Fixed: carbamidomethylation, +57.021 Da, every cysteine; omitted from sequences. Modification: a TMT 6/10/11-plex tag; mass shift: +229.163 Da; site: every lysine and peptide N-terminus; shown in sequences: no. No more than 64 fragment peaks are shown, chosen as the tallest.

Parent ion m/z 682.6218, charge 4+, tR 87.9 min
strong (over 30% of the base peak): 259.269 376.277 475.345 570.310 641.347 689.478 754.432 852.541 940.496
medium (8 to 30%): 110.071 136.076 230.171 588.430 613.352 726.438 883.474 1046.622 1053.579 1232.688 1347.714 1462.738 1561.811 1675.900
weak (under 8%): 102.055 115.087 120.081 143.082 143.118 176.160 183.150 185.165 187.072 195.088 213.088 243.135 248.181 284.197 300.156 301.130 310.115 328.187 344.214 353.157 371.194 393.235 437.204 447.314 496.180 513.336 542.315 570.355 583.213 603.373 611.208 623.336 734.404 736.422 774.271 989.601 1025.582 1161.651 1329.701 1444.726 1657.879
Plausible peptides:
#1 GGPEAIEGILVDN[Deamidated]ADGHYTIVK (99%)
Modifications: deamidation on N13; Calculated monoisotopic mass: 2726.4533 Da; Mass error: +1.8 ppm; Intensity explained: 82%; Bonds covered: 19 of 21; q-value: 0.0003; Source protein: Spore coat protein B (cotB, P07789); Protein's organism: Bacillus subtilis; Measured neutral mass: 2726.458 Da; Order not shown by the fragments: G1-G2, P3-E4
Assigned peaks: b5 at 641.347; b8 at 940.496; y1 at 376.277; y4 at 689.478; y5 at 852.541; b6 at 754.432; b4 at 570.310; y2 at 475.345; b7 at 883.474; tag ion at 230.171; y11 at 1462.738; y3 at 588.430; Y immonium at 136.076; y10 at 1347.714; b9 at 1053.579; y9 at 1232.688; a5 at 613.352; y12 at 1561.811; H immonium at 110.071; y7 at 1046.622; a6 at 726.438; y6 at 989.601; y8 at 1161.651; int. IEG at 300.156; E immonium at 102.055; b2 at 344.214; y13-NH3 at 1657.879; int. GH at 195.088; y11-H2O at 1444.726; y10-H2O at 1329.701; int. EG at 187.072; a4 at 542.315; int. IE at 243.135; b6-H2O at 736.422; a9 at 1025.582; int. DGH at 310.115; int. HY at 301.130; int. AIEG at 371.194; b5-H2O at 623.336; int. GIL at 284.197; int. LVD at 328.187

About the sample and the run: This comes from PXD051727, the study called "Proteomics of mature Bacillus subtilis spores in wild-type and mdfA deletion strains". Species sampled: Bacillus subtilis PY79. Sample conditions: strain: PY79; material: mature spores; extract: high pH reversed-phase peptide fraction; fraction: 2. The proteins were cleaved with trypsin. The peptides were measured on Orbitrap Fusion.